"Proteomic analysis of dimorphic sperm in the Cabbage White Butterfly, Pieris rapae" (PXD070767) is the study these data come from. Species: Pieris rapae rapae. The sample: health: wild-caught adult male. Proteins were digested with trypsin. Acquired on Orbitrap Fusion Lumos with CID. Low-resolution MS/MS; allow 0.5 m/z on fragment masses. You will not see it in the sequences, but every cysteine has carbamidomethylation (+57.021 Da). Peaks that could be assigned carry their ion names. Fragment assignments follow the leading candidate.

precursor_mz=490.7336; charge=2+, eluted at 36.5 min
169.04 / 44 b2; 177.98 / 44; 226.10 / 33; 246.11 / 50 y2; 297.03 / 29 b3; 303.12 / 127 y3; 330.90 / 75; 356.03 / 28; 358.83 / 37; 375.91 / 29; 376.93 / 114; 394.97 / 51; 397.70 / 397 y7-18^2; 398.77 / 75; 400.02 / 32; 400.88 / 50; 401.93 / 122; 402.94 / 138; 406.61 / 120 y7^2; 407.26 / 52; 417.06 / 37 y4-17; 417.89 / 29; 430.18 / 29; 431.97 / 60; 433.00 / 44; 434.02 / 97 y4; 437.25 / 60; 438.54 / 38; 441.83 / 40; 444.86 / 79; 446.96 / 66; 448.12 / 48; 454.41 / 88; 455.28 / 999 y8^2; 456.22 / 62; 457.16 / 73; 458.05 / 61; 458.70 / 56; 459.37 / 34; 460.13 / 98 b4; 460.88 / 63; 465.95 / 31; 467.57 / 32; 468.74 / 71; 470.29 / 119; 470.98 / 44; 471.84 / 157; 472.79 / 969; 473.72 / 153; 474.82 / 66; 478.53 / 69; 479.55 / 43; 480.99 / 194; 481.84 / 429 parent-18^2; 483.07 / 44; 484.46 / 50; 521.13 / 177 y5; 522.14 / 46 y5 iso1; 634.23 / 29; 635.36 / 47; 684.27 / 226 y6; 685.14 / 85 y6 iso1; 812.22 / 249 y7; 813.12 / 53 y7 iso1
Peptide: APQYSMGAR
Est. probability: 99%
Precursor error: -1.9 ppm
Bond coverage: 7 of 8
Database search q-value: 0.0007
Neutral mass: 979.453 Da
Order not fixed by the main ion series: A8-R9